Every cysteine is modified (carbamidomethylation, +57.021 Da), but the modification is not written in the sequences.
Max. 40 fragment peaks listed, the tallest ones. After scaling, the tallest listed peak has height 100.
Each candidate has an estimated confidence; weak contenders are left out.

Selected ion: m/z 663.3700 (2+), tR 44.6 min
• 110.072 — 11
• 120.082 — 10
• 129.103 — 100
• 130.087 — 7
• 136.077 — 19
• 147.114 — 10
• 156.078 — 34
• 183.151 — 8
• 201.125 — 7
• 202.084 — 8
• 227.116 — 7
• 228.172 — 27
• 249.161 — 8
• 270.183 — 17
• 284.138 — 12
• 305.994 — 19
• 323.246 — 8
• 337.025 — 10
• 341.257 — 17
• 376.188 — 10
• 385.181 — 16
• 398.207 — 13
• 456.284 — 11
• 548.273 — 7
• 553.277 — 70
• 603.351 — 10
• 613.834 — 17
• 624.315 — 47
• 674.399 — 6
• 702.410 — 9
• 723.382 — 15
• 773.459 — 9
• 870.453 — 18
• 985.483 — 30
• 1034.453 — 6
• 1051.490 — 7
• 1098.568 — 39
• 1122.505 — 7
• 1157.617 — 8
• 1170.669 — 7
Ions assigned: 156.08 [y1+], 227.12 [y2+], 284.14 [y3+], 385.18 [y4+], 553.28 [y6+], 624.32 [y7+], 723.38 [y8+], 870.45 [y9+], 985.48 [y10+], 1098.57 [y11+], 613.83 [y12++], 228.17 [b2+], 341.26 [b3+], 456.28 [b4+], 603.35 [b5+], 773.46 [b7+], 1170.67 [b12+], 323.25 [b3-H2O+], 376.19 [LDF internal], 398.21 [PATGA internal], 110.07 [imm. H], 120.08 [imm. F]
Possible peptides:
- VKLDFVAPATGAH	firm, 99%
Molecular formula: C61H96N16O17; Protein's organism: Homo sapiens; Neutral mass: 1324.725 Da; Order not fixed by the main ion series: P8-A9

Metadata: Sample species: Homo sapiens. Which fragmentation method? HCD.